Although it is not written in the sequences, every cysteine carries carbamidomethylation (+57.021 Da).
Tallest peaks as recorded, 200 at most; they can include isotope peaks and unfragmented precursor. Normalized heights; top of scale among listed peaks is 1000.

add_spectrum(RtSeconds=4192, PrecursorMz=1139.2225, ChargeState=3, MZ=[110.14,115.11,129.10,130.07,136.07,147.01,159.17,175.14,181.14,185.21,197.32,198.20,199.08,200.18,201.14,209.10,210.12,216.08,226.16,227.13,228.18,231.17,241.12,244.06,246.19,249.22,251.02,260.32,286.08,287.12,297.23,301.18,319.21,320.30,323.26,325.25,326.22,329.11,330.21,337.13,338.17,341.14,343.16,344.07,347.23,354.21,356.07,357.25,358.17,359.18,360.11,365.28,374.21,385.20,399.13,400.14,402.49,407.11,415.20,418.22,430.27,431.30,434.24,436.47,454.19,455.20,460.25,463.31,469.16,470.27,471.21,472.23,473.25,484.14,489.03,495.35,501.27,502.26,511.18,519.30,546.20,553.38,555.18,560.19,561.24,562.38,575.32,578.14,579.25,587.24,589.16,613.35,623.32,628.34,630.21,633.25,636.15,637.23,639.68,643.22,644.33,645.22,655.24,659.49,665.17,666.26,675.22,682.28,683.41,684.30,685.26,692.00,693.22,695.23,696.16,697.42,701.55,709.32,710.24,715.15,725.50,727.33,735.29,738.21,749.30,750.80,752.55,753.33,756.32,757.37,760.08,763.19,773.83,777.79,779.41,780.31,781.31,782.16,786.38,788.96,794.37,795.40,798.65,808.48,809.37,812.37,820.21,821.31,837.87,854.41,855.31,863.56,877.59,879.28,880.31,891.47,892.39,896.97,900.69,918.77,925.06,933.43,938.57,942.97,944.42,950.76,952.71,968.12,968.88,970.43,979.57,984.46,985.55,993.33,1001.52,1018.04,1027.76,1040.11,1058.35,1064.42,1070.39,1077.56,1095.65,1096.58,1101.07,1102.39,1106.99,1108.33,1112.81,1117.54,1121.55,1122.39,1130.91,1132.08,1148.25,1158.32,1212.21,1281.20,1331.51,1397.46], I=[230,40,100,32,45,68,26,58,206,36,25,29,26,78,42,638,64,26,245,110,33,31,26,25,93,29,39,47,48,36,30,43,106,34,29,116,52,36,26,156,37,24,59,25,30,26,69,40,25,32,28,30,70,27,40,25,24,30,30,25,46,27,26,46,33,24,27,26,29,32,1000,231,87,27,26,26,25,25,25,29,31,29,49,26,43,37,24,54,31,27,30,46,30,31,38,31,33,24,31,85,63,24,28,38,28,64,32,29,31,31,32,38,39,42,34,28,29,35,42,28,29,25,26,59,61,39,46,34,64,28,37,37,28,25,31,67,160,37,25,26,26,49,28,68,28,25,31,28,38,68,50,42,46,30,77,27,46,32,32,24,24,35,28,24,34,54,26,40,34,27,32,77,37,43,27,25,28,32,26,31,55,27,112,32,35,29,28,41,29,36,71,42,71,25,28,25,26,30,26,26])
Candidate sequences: {"HAKPEEQAPQYSHIHFTSDLDEVLGDPQVK": "99%"}
Formula: C151H227N41O50
Calculated mass: 3414.6480 Da
Matched intensity: 32%
Peak annotations:
mz,ion
471.21,y4+
209.10,b2+
472.23,y4+ isotope
110.14,Imm-H
181.14,a2+
337.13,b3+
319.21,b3-H2O+
129.10,y1-H2O+
246.19,y2+
643.22,y6+
984.46,y9+
374.21,y3+
147.01,y1+
756.32,y7+
136.07,Imm-Y
985.55,y9+ isotope
757.37,y7+ isotope
434.24,b4+

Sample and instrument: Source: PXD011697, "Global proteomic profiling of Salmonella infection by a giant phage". Species of origin: Salmonella phage SPN3US. Cells pelleted, boiled in SDS buffer, separated on 12% SDS-PAGE, each lane cut into six slices, reduced (TCEP), alkylated (iodoacetamide), trypsin digested in gel; HPLC-ESI-MS/MS on Orbitrap Fusion Lumos. Experimental condition: material: cells; medium: M9CA medium with glucose. The peptides come from proteins digested with trypsin. Data were collected on Orbitrap Fusion Lumos. MS2 resolution: low (0.5 m/z tolerance).